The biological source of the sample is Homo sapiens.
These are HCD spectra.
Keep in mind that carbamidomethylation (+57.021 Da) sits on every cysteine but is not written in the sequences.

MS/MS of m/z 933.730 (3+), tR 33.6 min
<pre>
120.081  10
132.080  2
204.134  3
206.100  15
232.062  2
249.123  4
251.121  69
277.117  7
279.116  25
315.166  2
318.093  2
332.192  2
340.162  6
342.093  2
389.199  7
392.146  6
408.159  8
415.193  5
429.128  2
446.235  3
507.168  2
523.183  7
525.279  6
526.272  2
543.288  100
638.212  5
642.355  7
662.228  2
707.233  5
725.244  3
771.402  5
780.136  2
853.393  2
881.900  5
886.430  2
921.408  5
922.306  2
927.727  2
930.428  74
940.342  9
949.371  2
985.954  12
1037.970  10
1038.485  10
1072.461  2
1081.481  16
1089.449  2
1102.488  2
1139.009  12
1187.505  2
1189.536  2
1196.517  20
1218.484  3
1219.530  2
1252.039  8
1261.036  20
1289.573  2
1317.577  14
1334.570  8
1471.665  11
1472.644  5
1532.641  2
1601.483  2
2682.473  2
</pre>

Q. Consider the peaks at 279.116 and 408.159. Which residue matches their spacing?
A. Measured gap 129.043 versus residue mass 129.043: a match to glutamate (E).

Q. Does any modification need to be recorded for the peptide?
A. No, nothing to report.

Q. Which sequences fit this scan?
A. MFEDDSSQPGPHPNASSEDEVPGGQGK
Probability correct: 0.99

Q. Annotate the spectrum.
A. y2 (204.134), y3 (332.192), y5 (446.235), y6 (543.288), y7 (642.355), y8 (771.402), y9 (886.430), y12 (1189.536), y15 (1471.665), y17^2 (853.393), y18^2 (881.900), y19^2 (930.428), y21^2 (1037.970), y22^2 (1081.481), y23^2 (1139.009), y24^2 (1196.517), y25^2 (1261.036), y26^2 (1334.570), b2 (279.116), b3 (408.159), b4 (523.183), b5 (638.212), b6 (725.244), b8 (940.342), y3-17 (315.166), y20-17^2 (985.954), y24-18^2 (1187.505), y25-18^2 (1252.039), b6-18 (707.233), a2 (251.121), prec-18^3 (927.727), int FE-28 (249.123), int FE (277.117), int DDS (318.093), int PGGQ (340.162), int FED (392.146), int FEDD (507.168), immonium F (120.081)

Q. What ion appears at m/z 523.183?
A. m/z: 523.183 | Ion: b4 | Description: the first 4 residues (MFED), charge 1+

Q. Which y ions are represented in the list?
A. y2, y3, y5, y6, y7, y8, y9, y12, y15, y17, y18, y19, y21, y22, y23, y24, y25 and y26.